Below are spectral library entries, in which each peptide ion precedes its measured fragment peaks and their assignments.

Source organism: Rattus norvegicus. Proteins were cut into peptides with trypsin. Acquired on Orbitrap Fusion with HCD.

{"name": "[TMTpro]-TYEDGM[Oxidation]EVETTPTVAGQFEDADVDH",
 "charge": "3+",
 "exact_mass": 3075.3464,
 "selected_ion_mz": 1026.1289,
 "peakList": {"156.077": [190, "y1"], "171.113": 49, "173.501": 117, "181.097": 87, "183.113": 30, "185.092": 51, "186.088": 33, "199.108": 83, "230.170": 51, "253.093": [63, "y2-H2O"], "271.104": [166, "y2"], "277.119": 32, "280.165": [50, "int. PTV-H2O"], "298.176": [45, "int. PTV"], "302.098": [37, "int. EDG"], "305.215": [77, "whole tag"], "369.213": [26, "int. PTVA"], "370.173": [61, "y3"], "376.288": 45, "392.145": [28, "int. FED"], "404.283": 107, "406.262": [56, "b1"], "451.320": 50, "475.319": 34, "476.738": 23, "485.200": [40, "y4"], "485.743": 132, "512.767": 36, "518.749": 106, "527.253": 30, "527.754": 370, "541.751": 123, "542.253": 159, "556.236": [78, "y5"], "568.283": 80, "569.325": [58, "b2"], "577.288": 999, "582.280": 36, "590.347": 74, "591.285": 161, "591.787": 162, "646.802": 33, "655.806": 154, "671.263": [51, "y6"], "677.378": 31, "697.325": 64, "697.826": 99, "698.367": [101, "b3"], "706.331": 31, "736.415": 33, "738.844": 26, "739.345": 37, "764.411": 68, "813.394": [133, "b4"], "819.980": 38, "834.325": 26, "870.417": [73, "b5"], "887.441": 41, "947.374": [33, "y8"], "948.377": 45, "1082.493": [28, "b7-CH4SO"], "1132.453": [43, "y10"], "1181.565": [35, "b8-CH4SO"], "1203.489": [37, "y11"]}}
Posterior probability: 0.90

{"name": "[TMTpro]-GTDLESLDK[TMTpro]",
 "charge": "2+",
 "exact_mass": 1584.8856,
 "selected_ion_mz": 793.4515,
 "peakList": {"139.163": 34, "173.150": 102, "175.119": 46, "175.157": 55, "179.170": 55, "193.664": 30, "222.566": 31, "225.971": 37, "225.983": 28, "225.994": 233, "226.000": 71, "230.171": 684, "232.177": 183, "233.181": 359, "266.753": 29, "271.700": 27, "274.713": 28, "288.203": 46, "305.215": [514, "whole tag"], "308.121": 28, "325.131": 32, "334.242": [100, "a1"], "362.236": [189, "b1"], "388.288": 177, "419.259": 45, "435.290": [32, "a2"], "440.914": 31, "451.321": [891, "y1"], "462.257": 46, "463.284": [130, "b2"], "468.277": 31, "506.327": 49, "534.285": 49, "566.348": [304, "y2"], "578.312": [999, "b3"], "579.433": 29, "679.432": [164, "y3"], "684.846": 36, "691.396": [268, "b4"], "708.348": 32, "756.283": 29, "766.463": [287, "y4"], "784.443": [32, "parent-H2O++"], "820.438": [551, "b5"], "823.079": 27, "889.459": [56, "b6-H2O"], "895.501": [51, "y5"], "907.470": [311, "b6"], "992.562": [40, "a7"], "1002.542": [49, "b7-H2O"], "1008.590": [133, "y6"], "1020.558": [96, "b7"], "1123.609": [40, "y7"], "1135.580": [290, "b8"], "1224.662": [32, "y8"], "1281.688": 41, "1346.083": 31, "1424.758": 55, "1425.753": 137, "1428.765": 109, "1429.766": 131, "1430.773": 157, "1431.774": 176, "1548.985": 30}}
Posterior probability: 0.99

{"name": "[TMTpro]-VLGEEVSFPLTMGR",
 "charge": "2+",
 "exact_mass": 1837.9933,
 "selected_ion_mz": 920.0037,
 "peakList": {"120.081": [98, "imm F"], "136.076": 78, "153.355": 53, "161.157": 54, "169.134": 68, "173.499": 999, "173.503": 166, "175.119": [191, "y1"], "181.314": 69, "183.149": 102, "195.113": 65, "197.128": 58, "212.104": 58, "215.114": [66, "y2-NH3"], "226.119": 58, "227.295": 56, "230.171": 269, "248.194": 57, "278.637": 53, "305.215": [466, "whole tag"], "348.257": 203, "358.987": 55, "376.288": [263, "a1"], "392.247": 73, "398.737": 61, "404.283": [362, "b1"], "418.299": 99, "434.257": 111, "451.320": 350, "508.339": 67, "517.367": [171, "b2"], "545.864": 58, "548.374": 75, "581.324": 71, "583.070": 59, "588.911": 64, "657.339": [79, "y6-NH3"], "674.366": [97, "y6"], "696.721": 74, "700.352": 60, "703.426": [84, "b4"], "821.434": [80, "y7"], "832.476": [78, "b5"], "833.474": 101, "909.468": 102, "932.549": 72, "935.140": 60, "962.531": 67, "968.506": 64, "1007.531": [85, "y9"], "1008.535": 122, "1018.578": [89, "b7"], "1136.577": [84, "y10"], "1149.552": 63, "1323.643": 110, "1435.717": [75, "y13"], "1436.723": 167, "1661.842": 85, "1678.867": 70, "1679.863": 193, "1681.870": 86, "1682.880": 187, "1684.881": 202, "1847.015": 65}}
Posterior probability: 0.99

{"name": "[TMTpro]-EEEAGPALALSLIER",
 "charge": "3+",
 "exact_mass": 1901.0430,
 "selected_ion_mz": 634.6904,
 "peakList": {"141.102": [200, "int. PA-CO"], "151.225": 42, "155.082": [198, "int. GP"], "157.134": [49, "int. AL-CO"], "158.093": [59, "y1-NH3"], "161.443": 39, "169.097": [241, "int. PA"], "173.092": 250, "175.119": [484, "y1"], "181.035": 38, "185.129": [48, "int. AL"], "190.561": 38, "201.124": [61, "int. LS"], "220.842": 38, "225.512": 442, "226.119": [211, "int. AGP"], "269.124": 45, "282.182": [46, "int. PAL"], "296.197": 57, "305.215": [56, "whole tag"], "330.802": 44, "346.065": 43, "353.220": [55, "int. PALA"], "367.235": 59, "382.193": 51, "385.245": [62, "int. LALS"], "400.219": [54, "y3-NH3"], "406.263": [49, "a1"], "417.246": [162, "y3"], "434.258": [184, "b1"], "454.284": 43, "459.231": 64, "530.330": [161, "y4"], "536.686": 40, "562.295": 42, "563.300": [240, "b2"], "587.313": 46, "606.118": 42, "617.363": [470, "y5"], "654.579": 39, "664.347": [54, "a3"], "674.332": [65, "b3-H2O"], "692.343": [548, "b3"], "717.374": 60, "725.444": 37, "730.447": [467, "y6"], "745.369": [172, "b4-H2O"], "763.382": [293, "b4"], "792.401": 40, "801.452": 35, "801.484": [656, "y7"], "802.390": [240, "b5-H2O"], "820.402": [999, "b5"], "837.322": 40, "914.569": [272, "y8"], "921.539": 37, "944.635": 40, "985.604": [218, "y9"], "988.494": [322, "b7"], "1038.904": 44, "1499.084": 42}}
Posterior probability: 0.99